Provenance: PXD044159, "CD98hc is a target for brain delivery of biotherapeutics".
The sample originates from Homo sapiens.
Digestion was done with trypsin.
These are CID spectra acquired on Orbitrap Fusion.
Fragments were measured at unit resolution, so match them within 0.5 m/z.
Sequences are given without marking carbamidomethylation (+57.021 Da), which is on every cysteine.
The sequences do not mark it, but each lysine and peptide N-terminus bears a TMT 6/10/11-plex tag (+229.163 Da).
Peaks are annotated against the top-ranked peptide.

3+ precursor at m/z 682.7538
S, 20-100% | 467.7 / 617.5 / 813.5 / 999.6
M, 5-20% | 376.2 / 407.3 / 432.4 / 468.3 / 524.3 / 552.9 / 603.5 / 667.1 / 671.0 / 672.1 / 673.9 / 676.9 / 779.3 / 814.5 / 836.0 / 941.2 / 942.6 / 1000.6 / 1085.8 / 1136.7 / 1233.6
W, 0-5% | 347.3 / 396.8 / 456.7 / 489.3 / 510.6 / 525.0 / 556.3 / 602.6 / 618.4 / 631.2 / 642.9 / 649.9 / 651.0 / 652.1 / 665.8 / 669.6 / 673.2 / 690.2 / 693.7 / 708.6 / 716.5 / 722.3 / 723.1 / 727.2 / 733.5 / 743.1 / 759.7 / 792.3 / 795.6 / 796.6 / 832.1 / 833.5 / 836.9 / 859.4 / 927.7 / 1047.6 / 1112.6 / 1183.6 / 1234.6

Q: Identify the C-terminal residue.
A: K, that is, lysine.

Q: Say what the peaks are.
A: 376.2 y1 | 396.8 b6²⁺ | 407.3 y5²⁺ | 432.4 b7²⁺ | 467.7 b8²⁺ | 489.3 y2 | 524.3 b9²⁺ | 552.9 b10²⁺ | 556.3 b4 | 603.5 y3 | 617.5 b11²⁺ | 676.9 parent-H2O³⁺ | 716.5 y4 | 813.5 y5 | 814.5 y5 isotope | 836.0 b15²⁺ | 942.6 y6 | 999.6 y7 | 1000.6 y7 isotope | 1047.6 b9 | 1112.6 y8 | 1183.6 y9 | 1233.6 b11 | 1234.6 b11 isotope

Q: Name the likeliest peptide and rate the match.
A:
1. GIVGHVAALGEPLNIK (very strong)